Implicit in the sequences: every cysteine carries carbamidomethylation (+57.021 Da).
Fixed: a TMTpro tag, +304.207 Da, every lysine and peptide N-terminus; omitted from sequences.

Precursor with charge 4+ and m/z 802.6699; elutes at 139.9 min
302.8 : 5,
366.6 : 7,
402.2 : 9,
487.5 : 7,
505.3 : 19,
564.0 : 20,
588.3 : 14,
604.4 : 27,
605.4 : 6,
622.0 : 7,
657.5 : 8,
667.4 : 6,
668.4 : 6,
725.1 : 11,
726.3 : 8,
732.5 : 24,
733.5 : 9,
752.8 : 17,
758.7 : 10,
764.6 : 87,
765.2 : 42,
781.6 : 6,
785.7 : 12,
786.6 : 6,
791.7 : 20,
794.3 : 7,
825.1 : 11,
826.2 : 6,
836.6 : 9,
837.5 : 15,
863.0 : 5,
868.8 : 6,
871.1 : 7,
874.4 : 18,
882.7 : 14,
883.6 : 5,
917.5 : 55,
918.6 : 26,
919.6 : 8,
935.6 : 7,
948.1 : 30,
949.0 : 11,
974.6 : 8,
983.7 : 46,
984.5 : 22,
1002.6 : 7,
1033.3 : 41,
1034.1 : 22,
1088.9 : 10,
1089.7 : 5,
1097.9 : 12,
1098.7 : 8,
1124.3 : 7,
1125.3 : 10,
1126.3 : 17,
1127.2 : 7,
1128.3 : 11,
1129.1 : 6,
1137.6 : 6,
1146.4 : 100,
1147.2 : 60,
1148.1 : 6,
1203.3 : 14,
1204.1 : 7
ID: SLVQANPEVAMDSIIHMTQHISPTQR
Confidence in the match: 99%
Chemical formula: C131[13C]7H228N38[15N]2O43S2 | Theoretical neutral mass: 3206.6501 Da | Precursor mass error: +0.1 ppm | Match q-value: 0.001 | Protein: Acetyl-CoA carboxylase 1 (ACACA, Q13085)
Peak identities:
- y20²⁺, 1146.4
- y20³⁺, 764.6
- b6, 917.5
- y17²⁺, 983.7
- y18²⁺, 1033.3
- y16²⁺, 948.1
- b3, 604.4
- b6 13C, 918.6
- b4, 732.5
- b2, 505.3
- b21³⁺ or y15-NH3²⁺, 874.4
- y15²⁺, 882.7
- y21²⁺, 1203.3
- y5, 588.3
- y19²⁺, 1097.9
- y12²⁺, 725.1
- y14²⁺, 825.1
- b4 13C, 733.5
- b20³⁺, 836.6
- b5²⁺, 402.2
- y17-H2O²⁺, 974.6
- b3 13C, 605.4
- y13²⁺, 781.6
- y11²⁺, 668.4

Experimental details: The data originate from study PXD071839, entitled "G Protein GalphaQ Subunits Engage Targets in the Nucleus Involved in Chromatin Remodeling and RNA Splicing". The analysed material came from Homo sapiens. The digesting enzyme was trypsin. The mass spectrometer used was Orbitrap Fusion, with CID as the fragmentation method. Expect fragment mass errors of up to 0.5 m/z.